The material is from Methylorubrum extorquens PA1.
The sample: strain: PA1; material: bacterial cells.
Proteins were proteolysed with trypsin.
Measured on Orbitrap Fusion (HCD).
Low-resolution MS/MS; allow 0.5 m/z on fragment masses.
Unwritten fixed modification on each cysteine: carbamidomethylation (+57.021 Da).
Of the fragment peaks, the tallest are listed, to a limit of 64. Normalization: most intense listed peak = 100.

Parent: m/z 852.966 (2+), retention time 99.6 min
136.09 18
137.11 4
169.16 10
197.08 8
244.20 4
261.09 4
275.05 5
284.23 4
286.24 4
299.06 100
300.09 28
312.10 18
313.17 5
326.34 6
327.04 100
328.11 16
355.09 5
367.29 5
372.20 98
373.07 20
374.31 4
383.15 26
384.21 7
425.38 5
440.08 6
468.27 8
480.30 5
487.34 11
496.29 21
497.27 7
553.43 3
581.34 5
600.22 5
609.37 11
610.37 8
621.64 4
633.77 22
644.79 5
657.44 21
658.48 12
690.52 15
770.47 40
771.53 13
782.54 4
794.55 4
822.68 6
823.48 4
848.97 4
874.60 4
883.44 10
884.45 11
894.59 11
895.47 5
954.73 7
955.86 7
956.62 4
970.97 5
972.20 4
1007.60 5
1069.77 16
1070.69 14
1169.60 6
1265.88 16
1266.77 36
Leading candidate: YYLPVDAIIGLDPGAK
Confidence: 99%
Mods: none
Monoisotopic mass: 1703.9134 Da
Explained intensity: 56%
Backbone bonds with an ion: 11 of 15
Protein match: DNA-directed RNA polymerase subunit beta' (rpoC, A9W8N9)
Residues: 1101-1116
Precursor neutral mass: 1703.917 Da
Peak labels:
136.09 18 ?
137.11 4 ?
169.16 10 ?
197.08 8 ?
244.20 4 ?
261.09 4 ?
275.05 5 y3
284.23 4 ?
286.24 4 ?
299.06 100 a2
300.09 28 ?
312.10 18 ?
313.17 5 ?
326.34 6 ?
327.04 100 b2
328.11 16 ?
355.09 5 ?
367.29 5 ?
372.20 98 y4
373.07 20 y4 13C
374.31 4 ?
383.15 26 ?
384.21 7 ?
425.38 5 ?
440.08 6 ?
468.27 8 ?
480.30 5 ?
487.34 11 y5
496.29 21 ?
497.27 7 ?
553.43 3 ?
581.34 5 ?
600.22 5 y6
609.37 11 ?
610.37 8 ?
621.64 4 ?
633.77 22 y13++
644.79 5 ?
657.44 21 y7
658.48 12 y7 13C
690.52 15 ?
770.47 40 y8
771.53 13 y8 13C
782.54 4 ?
794.55 4 a7
822.68 6 ?
823.48 4 ?
848.97 4 ?
874.60 4 ?
883.44 10 y9
884.45 11 ?
894.59 11 ?
895.47 5 ?
954.73 7 y10
955.86 7 ?
956.62 4 ?
970.97 5 ?
972.20 4 ?
1007.60 5 ?
1069.77 16 y11
1070.69 14 y11 13C
1169.60 6 ?
1265.88 16 y13
1266.77 36 ?